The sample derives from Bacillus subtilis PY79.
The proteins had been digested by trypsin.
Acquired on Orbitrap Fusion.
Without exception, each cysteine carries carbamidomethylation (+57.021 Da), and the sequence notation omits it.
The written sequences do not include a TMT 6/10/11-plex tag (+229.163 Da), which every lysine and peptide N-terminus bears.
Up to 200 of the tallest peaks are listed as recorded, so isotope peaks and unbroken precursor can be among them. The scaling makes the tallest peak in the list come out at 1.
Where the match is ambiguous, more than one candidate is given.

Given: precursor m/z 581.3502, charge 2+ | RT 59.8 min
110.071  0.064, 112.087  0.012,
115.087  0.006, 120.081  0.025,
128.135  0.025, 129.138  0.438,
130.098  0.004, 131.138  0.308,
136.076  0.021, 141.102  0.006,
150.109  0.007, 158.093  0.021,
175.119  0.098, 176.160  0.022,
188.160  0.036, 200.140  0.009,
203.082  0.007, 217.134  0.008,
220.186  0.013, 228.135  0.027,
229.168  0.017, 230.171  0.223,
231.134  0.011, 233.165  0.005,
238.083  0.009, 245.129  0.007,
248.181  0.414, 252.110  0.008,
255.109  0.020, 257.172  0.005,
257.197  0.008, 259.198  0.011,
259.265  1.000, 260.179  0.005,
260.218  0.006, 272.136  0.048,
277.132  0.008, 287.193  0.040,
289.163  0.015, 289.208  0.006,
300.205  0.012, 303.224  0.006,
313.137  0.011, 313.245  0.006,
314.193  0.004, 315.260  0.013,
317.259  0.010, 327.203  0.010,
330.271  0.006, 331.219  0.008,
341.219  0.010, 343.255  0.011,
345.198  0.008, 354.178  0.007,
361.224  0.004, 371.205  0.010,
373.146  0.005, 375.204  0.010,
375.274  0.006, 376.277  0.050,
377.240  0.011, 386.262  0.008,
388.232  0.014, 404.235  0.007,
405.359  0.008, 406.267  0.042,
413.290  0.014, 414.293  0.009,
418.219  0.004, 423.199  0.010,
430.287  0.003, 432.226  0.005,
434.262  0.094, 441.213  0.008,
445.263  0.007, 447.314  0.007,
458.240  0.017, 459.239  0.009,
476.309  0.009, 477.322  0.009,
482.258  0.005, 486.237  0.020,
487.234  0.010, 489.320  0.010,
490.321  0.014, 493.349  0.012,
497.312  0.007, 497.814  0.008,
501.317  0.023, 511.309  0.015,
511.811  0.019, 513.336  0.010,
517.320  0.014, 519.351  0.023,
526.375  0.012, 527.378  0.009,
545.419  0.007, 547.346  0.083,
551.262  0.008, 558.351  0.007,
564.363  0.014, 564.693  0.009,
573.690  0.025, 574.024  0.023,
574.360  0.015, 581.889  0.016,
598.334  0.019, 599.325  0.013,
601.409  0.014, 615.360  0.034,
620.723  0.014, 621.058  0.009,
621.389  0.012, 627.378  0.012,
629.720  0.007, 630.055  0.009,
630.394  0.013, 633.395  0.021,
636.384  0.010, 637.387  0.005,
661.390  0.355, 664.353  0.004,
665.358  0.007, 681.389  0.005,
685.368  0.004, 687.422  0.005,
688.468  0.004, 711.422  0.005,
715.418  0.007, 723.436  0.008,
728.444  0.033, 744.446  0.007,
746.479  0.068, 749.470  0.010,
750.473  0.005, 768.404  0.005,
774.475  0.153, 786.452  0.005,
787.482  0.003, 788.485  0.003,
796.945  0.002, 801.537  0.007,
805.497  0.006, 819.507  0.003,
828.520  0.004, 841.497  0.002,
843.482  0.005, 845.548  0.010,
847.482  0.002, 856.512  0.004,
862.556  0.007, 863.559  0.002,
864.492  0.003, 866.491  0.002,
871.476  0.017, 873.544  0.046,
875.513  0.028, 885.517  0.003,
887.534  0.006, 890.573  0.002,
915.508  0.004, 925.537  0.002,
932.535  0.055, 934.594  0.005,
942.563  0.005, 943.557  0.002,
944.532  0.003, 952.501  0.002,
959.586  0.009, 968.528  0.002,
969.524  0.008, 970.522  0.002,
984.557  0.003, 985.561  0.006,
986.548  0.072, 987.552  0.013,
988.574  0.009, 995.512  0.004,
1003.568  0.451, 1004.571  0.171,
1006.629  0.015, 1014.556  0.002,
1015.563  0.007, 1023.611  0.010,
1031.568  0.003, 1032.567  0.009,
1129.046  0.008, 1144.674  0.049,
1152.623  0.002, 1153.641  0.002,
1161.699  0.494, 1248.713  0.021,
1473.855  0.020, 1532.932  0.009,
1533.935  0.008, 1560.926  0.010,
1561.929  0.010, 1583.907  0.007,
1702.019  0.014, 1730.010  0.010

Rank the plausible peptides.
GFINLVNR (prob. 0.99)

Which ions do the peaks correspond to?
precursor (1161.699); reporter ion (129.138); b4 (661.390); reporter ion (131.138); tag ion (230.171); b5 (774.475); y1 (175.119); b2 (434.262); b3 (547.346); a5 (746.479); y2-NH3 (272.136); b6 (873.544); a2 (406.267); b1 (287.193); y5 (615.360); y6 (728.444); y7 (875.513); reporter ion (128.135); imm. F (120.081); y4 (501.317); a3 (519.351); y1-NH3 (158.093); a4 (633.395); y5-NH3 (598.334); y2 (289.163); y3 (388.232); imm. R-NH3 (112.087); a1 (259.198); int FIN (375.204); a6 (845.548); int NLV (327.203); y3-NH3 (371.205); int INL (341.219); y6-NH3 (711.422); b6-NH3 (856.512)

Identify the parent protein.
Alkaline phosphatase synthesis sensor protein PhoR (phoR, P23545), residues 254 to 261.

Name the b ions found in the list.
b1, b2, b3, b4, b5 and b6.

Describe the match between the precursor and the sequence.
Calculation gives m/z 581.3507, hence an error of -0.9 ppm.

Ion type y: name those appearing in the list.
y1, y2, y3, y4, y5, y6 and y7.